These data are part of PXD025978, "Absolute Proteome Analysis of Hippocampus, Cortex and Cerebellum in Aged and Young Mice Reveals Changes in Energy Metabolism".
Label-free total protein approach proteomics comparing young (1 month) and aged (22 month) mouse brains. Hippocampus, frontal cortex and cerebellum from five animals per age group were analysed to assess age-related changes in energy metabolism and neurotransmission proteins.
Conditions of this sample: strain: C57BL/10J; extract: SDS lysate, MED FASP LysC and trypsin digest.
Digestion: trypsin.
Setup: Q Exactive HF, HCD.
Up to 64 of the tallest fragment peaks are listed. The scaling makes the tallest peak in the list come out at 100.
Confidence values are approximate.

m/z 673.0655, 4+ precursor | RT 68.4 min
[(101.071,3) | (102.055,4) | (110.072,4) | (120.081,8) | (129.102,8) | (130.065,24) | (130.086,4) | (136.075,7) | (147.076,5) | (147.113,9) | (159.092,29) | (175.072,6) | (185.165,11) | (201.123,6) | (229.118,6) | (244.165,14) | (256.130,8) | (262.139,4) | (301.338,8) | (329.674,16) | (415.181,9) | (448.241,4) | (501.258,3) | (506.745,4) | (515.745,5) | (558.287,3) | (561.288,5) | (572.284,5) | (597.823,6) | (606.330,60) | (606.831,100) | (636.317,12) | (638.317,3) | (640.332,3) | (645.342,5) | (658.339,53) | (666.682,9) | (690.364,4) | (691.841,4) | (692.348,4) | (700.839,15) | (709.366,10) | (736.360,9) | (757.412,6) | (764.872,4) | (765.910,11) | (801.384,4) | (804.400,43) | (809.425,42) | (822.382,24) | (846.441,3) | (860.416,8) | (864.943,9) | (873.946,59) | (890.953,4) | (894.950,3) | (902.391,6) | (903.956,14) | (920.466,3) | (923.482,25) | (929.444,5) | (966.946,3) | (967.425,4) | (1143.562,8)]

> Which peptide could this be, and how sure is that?
SAWRHYQTIQEAGDWCVPSTEPK
Estimated confidence: 0.99

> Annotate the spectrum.
imm(Q) at 101.071, imm(E) at 102.055, imm(H) at 110.072, y1-18 at 129.102, y1-17 at 130.086, imm(Y) at 136.075, y1 at 147.113, imm(W) at 159.092, y4-17^2 at 229.118, y2 at 244.165, y6^2 at 329.674, internal-PSTE at 415.181, b4 at 501.258, b8-18^2 at 506.745, b8^2 at 515.745, y5 at 561.288, b9^2 at 572.284, b10^2 at 636.317, b5 at 638.317, y6-18 at 640.332, y6 at 658.339, b11-18^2 at 691.841, b11-18^2 isotope at 692.348, b11^2 at 700.839, b12^2 at 736.360, y7 at 757.412, b13^2 at 764.872, b6 at 801.384, b14^2 at 822.382, y8 at 860.416, b7 at 929.444, b9 at 1143.562

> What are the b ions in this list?
b4, b5, b6, b7, b8, b9, b10, b11, b12, b13 and b14.

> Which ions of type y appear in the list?
y1, y2, y5, y6, y7 and y8.

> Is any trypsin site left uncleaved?
1 missed, following R4.